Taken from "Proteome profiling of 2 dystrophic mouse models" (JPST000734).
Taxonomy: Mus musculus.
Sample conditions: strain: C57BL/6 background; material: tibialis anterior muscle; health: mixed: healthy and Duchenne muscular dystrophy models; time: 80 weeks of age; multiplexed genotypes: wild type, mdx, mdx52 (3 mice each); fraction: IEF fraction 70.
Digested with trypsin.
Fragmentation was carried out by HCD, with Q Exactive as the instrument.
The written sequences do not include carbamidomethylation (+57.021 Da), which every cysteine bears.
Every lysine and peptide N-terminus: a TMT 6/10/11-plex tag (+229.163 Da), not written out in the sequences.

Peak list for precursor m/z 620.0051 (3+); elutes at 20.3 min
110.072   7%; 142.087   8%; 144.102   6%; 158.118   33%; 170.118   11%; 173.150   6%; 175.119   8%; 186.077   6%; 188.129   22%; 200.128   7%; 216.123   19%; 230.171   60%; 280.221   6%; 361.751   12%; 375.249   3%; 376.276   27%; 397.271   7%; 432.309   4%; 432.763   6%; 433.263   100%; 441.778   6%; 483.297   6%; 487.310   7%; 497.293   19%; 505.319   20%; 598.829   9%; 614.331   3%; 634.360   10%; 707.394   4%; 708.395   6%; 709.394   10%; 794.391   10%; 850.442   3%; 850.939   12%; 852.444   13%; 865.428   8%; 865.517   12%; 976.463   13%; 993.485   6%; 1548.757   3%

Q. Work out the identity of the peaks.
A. y(1) = 376.276 | y(2) = 505.319 | y(3) = 634.360 | y(4) = 794.391 | y(5) = 865.428 | y(6) = 993.485 | b(3) = 865.517 | b(3)^2 = 433.263 | b(4)^2 = 497.293 | y(2)-H2O = 487.310 | y(6)-NH3 = 976.463 | p-NH3^3 = 614.331 | whole tag = 230.171

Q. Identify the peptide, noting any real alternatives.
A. KYDQACEEK - very strong, 99%